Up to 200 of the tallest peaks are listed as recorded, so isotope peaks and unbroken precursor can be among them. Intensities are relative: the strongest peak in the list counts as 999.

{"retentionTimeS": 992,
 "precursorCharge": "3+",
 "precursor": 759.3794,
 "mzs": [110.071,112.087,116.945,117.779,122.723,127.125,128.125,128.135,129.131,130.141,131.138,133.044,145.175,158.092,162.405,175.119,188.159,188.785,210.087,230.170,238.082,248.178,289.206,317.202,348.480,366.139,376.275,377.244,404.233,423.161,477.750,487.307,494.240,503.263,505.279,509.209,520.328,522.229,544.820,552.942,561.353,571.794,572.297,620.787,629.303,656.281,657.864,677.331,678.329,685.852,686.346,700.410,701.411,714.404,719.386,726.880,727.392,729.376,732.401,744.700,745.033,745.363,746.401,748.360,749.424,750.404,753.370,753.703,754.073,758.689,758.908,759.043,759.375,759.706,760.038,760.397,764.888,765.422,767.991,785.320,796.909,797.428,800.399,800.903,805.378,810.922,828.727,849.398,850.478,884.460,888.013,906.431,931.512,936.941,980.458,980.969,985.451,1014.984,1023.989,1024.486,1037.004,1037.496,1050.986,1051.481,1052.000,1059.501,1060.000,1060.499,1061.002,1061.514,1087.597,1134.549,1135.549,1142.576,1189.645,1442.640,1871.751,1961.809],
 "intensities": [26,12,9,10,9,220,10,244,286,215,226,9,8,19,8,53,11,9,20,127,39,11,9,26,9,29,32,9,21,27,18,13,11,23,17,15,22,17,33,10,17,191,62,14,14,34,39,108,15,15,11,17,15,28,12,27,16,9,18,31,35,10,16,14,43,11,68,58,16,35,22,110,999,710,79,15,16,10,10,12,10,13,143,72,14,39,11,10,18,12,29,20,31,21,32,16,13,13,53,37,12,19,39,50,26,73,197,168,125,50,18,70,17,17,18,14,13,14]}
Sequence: [+229.1629]-SSTGDAGTLDK[+229.1629]EFC[+57.0215]SSR
Confidence: confident, 99%
Formula: C88[13C]8H156N24[15N]2O35S
Calculated mass: 2275.1156 Da
Intensity explained: 68%
Backbone bonds with an ion: 13 of 16
Species: Gallus gallus
Assignments: immonium R-NH3 (112.09) | reporter (127.13) | reporter (128.13) | reporter (128.14) | reporter (129.13) | reporter (130.14) | reporter (131.14) | immonium C(cam) (133.04) | y1-NH3 (158.09) | y1 (175.12) | tag ion (230.17) | a1 (289.21) | b1 (317.20) | b2 (404.23) | internal-K[+229.1629]E (487.31) | b3 (505.28) | y4 (509.21) | y7++ (571.79) | y7++ isotope (572.30) | y8-NH3++ (620.79) | y8++ (629.30) | y5 (656.28) | b5 (677.33) | b5 isotope (678.33) | y9++ (685.85) | b11++ (746.40) | b6 (748.36) | precursor-H2O+++ (753.37) | precursor-H2O+++ isotope (753.70) | precursor+++ (759.38) | precursor+++ isotope (759.71) | precursor+++ 2nd isotope (760.04) | y11++ (764.89) | y6 (785.32) | y12++ (800.40) | y12++ isotope (800.90) | b7 (805.38) | b12++ (810.92) | y13-NH3++ (849.40) | b13++ (884.46) | b8 (906.43) | y15++ (936.94) | y16++ (980.46) | b10 (1134.55) | b10 isotope (1135.55) | y7 (1142.58)

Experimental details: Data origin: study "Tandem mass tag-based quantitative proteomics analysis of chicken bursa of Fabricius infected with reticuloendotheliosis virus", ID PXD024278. The biological material was derived from Gallus gallus. Experimental condition: strain: specific-pathogen-free chicken; material: bursa of Fabricius; fraction: 8. Digested with trypsin. Which instrument and fragmentation? Q Exactive Plus and HCD.